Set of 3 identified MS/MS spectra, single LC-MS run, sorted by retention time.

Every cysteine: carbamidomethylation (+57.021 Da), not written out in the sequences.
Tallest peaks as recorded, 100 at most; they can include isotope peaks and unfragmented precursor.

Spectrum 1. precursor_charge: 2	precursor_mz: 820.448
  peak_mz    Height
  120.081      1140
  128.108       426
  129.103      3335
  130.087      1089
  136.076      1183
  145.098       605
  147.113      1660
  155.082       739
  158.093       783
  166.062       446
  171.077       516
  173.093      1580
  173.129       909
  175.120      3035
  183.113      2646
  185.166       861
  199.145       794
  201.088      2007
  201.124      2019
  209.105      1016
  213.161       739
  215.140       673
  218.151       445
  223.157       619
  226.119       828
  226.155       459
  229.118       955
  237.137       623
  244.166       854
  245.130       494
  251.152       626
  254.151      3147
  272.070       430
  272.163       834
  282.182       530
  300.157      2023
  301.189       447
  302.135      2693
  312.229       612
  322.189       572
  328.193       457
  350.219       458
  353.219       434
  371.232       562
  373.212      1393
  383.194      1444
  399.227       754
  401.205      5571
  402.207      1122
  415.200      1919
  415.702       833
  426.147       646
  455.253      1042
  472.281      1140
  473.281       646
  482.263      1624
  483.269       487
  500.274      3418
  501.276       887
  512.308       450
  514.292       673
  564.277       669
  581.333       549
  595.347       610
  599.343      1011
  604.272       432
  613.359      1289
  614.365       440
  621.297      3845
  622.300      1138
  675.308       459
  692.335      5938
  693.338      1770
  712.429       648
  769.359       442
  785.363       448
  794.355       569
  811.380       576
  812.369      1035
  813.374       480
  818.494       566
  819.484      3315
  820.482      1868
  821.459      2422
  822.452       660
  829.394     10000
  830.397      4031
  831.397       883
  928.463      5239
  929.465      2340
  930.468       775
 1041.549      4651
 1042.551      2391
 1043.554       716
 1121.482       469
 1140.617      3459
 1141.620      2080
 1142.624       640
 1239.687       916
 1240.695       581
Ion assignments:
829.394,y9
692.335,y8
401.205,b4
928.463,y10
1041.549,y11
830.397,y9 iso1
621.297,y7
1140.617,y12
500.274,b5
254.151,b3-H2O
175.120,y1
302.135,int(TAE)
183.113,b2-H2O
1042.551,y11 iso1
929.465,y10 iso1
1141.620,y12 iso1
300.157,int(AEV)
201.124,b2
201.088,int(AE)
415.200,y9²⁺
693.338,y8 iso1
482.263,b5-H2O
173.093,int(TA)
383.194,b4-H2O
373.212,a4
472.281,a5
622.300,y7 iso1
402.207,b4 iso1
812.369,y9-NH3
209.105,int(HA)
599.343,b6
229.118,int(EV)
1239.687,y13
173.129,a2
501.276,b5 iso1
831.397,y9 iso2
185.166,int(VL-CO)
244.166,a3
272.163,b3
415.702,y9²⁺ iso1
199.145,int(VV)
158.093,y1-NH3
930.468,y10 iso2
399.227,int(AEVV)
155.082,int(TA-H2O)
213.161,int(VL)
1043.554,y11 iso2
564.277,y6
712.429,b7
473.281,a5 iso1
1142.624,y12 iso2
237.137,int(VH)
312.229,int(VVL)
145.098,int(TA-CO)
1240.695,y13 iso1
811.380,y9-H2O
581.333,b6-H2O
483.269,b5-H2O iso1
813.374,y9-NH3 iso1
675.308,y8-NH3
350.219,int(LVH)
604.272,y7-NH3
Leading candidate: VTAEVVLVHAGGGSTSR - confident
Mods: none
Protein: Dolichyl-diphosphooligosaccharide--protein glycosyltransferase subunit 1 (RPN1, H0V2D5)
Protein positions: 49-65
Observed mass: 1638.881 Da

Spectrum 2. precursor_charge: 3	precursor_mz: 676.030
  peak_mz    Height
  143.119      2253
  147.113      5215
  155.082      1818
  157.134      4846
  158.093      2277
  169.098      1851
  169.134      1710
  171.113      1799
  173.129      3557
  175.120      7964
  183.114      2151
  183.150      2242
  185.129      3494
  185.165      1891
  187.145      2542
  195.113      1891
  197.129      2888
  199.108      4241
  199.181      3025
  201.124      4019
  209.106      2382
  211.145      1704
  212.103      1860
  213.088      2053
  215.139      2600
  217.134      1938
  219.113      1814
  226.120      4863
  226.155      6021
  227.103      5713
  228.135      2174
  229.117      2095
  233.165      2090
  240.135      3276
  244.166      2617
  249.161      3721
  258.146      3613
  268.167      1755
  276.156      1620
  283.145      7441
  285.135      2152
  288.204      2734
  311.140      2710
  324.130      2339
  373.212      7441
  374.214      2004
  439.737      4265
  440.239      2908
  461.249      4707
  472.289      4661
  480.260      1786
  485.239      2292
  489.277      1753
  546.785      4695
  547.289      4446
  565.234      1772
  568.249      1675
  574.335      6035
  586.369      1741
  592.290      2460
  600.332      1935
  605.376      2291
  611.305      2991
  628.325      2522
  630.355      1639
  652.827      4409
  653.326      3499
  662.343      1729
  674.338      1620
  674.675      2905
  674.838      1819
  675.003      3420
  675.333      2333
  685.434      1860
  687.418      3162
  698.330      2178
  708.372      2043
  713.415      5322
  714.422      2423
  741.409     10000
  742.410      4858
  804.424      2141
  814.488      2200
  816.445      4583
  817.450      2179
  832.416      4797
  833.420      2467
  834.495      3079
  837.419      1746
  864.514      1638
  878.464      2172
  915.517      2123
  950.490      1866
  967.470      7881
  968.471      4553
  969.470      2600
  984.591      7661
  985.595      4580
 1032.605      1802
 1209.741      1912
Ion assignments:
175.120,y1
967.470,b8
574.335,y6
461.249,y5
968.471,b8 iso1
687.418,y7
834.495,y8
969.470,b8 iso2
158.093,y1-NH3
708.372,y13-H2O²⁺
480.260,b4
Leading candidate: RPPEICVDPQFIIGGATR - probable
Mods: only the fixed ones
Protein: Calpain-2 catalytic subunit (CAPN2, H0VWP6)
Protein positions: 77-94
Observed mass: 2025.068 Da

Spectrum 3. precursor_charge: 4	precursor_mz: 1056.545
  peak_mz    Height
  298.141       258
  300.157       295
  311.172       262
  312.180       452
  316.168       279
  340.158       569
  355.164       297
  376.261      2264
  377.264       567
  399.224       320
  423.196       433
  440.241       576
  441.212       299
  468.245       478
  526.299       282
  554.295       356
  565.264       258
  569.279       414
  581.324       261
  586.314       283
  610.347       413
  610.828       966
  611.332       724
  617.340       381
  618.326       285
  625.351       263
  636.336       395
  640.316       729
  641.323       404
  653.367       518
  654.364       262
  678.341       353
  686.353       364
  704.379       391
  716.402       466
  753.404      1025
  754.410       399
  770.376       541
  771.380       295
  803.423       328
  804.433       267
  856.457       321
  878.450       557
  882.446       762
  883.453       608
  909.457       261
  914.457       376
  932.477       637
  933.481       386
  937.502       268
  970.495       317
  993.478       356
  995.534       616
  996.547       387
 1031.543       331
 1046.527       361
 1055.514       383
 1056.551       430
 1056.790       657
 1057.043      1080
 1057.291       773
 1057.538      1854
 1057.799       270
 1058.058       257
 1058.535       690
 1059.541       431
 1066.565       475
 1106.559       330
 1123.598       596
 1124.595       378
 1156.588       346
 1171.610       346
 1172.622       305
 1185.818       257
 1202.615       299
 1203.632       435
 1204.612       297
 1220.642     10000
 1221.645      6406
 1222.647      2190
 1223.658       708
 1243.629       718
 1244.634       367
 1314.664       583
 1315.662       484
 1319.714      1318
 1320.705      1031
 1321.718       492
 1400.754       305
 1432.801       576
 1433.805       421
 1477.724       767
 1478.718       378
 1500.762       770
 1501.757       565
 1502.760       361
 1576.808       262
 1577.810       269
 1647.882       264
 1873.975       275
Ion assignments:
1220.642,y11
1221.645,y11 iso1
1222.647,y11 iso2
1319.714,y12
753.404,y6
610.828,y11²⁺
882.446,y7
640.316,y5
611.332,y11²⁺ iso1
1223.658,y11 iso3
932.477,b9
995.534,y8
883.453,y7 iso1
1123.598,y10
1432.801,y13
440.241,y3
653.367,int(PQNTLV)
468.245,int(PGALE)
1066.565,y9
312.180,y2
1203.632,y11-NH3
1056.551,precursor⁴⁺
1433.805,y13 iso1
569.279,y4
641.323,y5 iso1
754.410,y6 iso1
933.481,b9 iso1
1124.595,y10 iso1
914.457,b9-H2O
554.295,int(PQNTL)
1171.610,b12-H2O
1031.543,b10
1106.559,y10-NH3
399.224,int(PSTL)
1172.622,b12-H2O iso1
1202.615,y11-H2O
441.212,int(PQNT)
300.157,int(LEG)
1647.882,y15
298.141,b3-H2O
Leading candidate: EVSPSTLFAVASILEGCAFLNGSPQNTLVPGALELAEQHR - confident
Mods: only the fixed ones
Protein: Inositol-3-phosphate synthase 1 (ISYNA1, H0W4J0)
Protein positions: 257-296
Observed mass: 4222.151 Da

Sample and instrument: Species listed for the study: Rattus norvegicus and Cavia porcellus. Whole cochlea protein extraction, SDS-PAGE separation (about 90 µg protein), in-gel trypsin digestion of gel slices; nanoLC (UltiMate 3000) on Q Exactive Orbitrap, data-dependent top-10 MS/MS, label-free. Sample conditions: run type: fraction series; material: cochlea (whole tissue); health: healthy; extract: SDS-PAGE in-gel trypsin digest; fraction: gel slice 4. Digestion enzyme: trypsin. The measurements used Q Exactive as the mass spectrometer and HCD for fragmentation.